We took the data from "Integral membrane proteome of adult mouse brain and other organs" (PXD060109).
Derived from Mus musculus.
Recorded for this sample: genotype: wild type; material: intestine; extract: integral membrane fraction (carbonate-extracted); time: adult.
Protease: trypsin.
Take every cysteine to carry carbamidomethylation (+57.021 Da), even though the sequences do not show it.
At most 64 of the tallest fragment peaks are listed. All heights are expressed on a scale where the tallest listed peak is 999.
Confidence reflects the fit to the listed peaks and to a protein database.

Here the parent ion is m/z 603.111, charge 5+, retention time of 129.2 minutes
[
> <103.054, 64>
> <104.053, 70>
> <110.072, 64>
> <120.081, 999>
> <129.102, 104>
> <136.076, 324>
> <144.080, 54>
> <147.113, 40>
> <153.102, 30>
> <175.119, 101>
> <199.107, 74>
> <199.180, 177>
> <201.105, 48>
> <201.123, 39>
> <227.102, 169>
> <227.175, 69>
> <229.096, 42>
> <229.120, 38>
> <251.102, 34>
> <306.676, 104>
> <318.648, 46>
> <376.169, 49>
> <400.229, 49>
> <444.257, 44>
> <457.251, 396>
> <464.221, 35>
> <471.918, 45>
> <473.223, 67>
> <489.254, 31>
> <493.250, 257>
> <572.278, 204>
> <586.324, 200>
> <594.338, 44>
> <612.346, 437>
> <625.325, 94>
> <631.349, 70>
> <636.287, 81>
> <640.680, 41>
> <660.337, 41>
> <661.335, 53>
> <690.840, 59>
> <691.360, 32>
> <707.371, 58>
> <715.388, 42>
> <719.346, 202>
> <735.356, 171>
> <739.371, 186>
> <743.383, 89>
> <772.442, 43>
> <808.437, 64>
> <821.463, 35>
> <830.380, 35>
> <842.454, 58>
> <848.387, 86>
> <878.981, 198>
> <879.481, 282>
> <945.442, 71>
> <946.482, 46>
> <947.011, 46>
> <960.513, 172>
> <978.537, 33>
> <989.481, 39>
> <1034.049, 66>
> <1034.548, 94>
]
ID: KDLLEDKILHSHLVDYFPEFDGPQR (very strong, 99%)
PTMs: none
Formula: C138H207N35O41
Theoretical neutral mass: 3010.5189 Da
Share of listed intensity explained: 62%
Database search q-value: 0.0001
Taxon: Mus musculus
Neutral mass: 3010.519 Da
Residues the ladder does not order: K1-K7, I8-H12, L13-V14, P23-Q24
Assignments:
[
> <103.054, 64> unassigned
> <104.053, 70> unassigned
> <110.072, 64> Imm-H
> <120.081, 999> Imm-F
> <129.102, 104> unassigned
> <136.076, 324> Imm-Y
> <144.080, 54> unassigned
> <147.113, 40> unassigned
> <153.102, 30> unassigned
> <175.119, 101> y1
> <199.107, 74> unassigned
> <199.180, 177> internal LL-28
> <201.105, 48> unassigned
> <201.123, 39> internal DL-28
> <227.102, 169> b2-17
> <227.175, 69> internal LL
> <229.096, 42> unassigned
> <229.120, 38> internal DL
> <251.102, 34> unassigned
> <306.676, 104> unassigned
> <318.648, 46> unassigned
> <376.169, 49> unassigned
> <400.229, 49> y3
> <444.257, 44> unassigned
> <457.251, 396> y4
> <464.221, 35> y8-18^2+
> <471.918, 45> unassigned
> <473.223, 67> y8^2+
> <489.254, 31> unassigned
> <493.250, 257> unassigned
> <572.278, 204> y5
> <586.324, 200> b15^3+
> <594.338, 44> b10-18^2+
> <612.346, 437> unassigned
> <625.325, 94> unassigned
> <631.349, 70> unassigned
> <636.287, 81> unassigned
> <640.680, 41> b16^3+
> <660.337, 41> unassigned
> <661.335, 53> unassigned
> <690.840, 59> unassigned
> <691.360, 32> unassigned
> <707.371, 58> unassigned
> <715.388, 42> b12^2+
> <719.346, 202> y6
> <735.356, 171> unassigned
> <739.371, 186> unassigned
> <743.383, 89> unassigned
> <772.442, 43> unassigned
> <808.437, 64> unassigned
> <821.463, 35> b14^2+
> <830.380, 35> y7-18
> <842.454, 58> b7
> <848.387, 86> y7
> <878.981, 198> b15^2+
> <879.481, 282> b15^2+ isotope
> <945.442, 71> y8
> <946.482, 46> b24^3+
> <947.011, 46> unassigned
> <960.513, 172> b16^2+
> <978.537, 33> unassigned
> <989.481, 39> unassigned
> <1034.049, 66> b17^2+
> <1034.548, 94> b17^2+ isotope
]